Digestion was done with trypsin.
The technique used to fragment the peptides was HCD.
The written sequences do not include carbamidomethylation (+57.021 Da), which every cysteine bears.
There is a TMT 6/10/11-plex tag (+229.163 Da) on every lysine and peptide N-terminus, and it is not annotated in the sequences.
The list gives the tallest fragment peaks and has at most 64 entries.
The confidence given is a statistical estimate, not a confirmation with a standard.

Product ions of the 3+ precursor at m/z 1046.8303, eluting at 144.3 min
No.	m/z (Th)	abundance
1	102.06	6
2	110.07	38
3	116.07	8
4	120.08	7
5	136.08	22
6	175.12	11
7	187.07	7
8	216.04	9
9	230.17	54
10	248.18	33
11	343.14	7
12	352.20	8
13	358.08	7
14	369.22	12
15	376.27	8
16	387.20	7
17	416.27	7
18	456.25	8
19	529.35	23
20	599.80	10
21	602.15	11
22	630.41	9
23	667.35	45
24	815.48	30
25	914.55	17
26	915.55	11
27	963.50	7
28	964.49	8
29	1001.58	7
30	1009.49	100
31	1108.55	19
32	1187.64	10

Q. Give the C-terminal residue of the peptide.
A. That is arginine (R).

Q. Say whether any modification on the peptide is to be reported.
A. Yes, specifically phosphorylation on Y17.

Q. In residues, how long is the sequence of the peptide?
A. 27 residues in total.

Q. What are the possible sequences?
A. {"SVLTAGGVSGEELDENY[Phospho]VPMNPNSPPR": 0.99}

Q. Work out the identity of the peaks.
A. y9 (1009.49); whole tag (230.17); y6 (667.35); b7 (815.48); b3 (529.35); Y immonium (136.08); y10 (1108.55); b8 (914.55); y3 (369.22); internal DENY[Phospho] (602.15); y1 (175.12); b11 (1187.64); b4 (630.41); Y(ph) immonium (216.04); y3-NH3 (352.20); y4 (456.25); internal PMN (343.14); internal GE (187.07); b9 (1001.58); internal NY[Phospho] (358.08); b2 (416.27); E immonium (102.06)

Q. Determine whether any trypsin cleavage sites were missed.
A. None present.

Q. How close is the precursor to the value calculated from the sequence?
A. The theoretical value, m/z 1046.8266, yields a relative error of +3.5 ppm.

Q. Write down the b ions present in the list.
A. b2, b3, b4, b7, b8, b9 and b11.

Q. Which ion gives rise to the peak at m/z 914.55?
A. It is b8 at m/z 914.55: the first 8 residues (SVLTAGGV), charge 1+.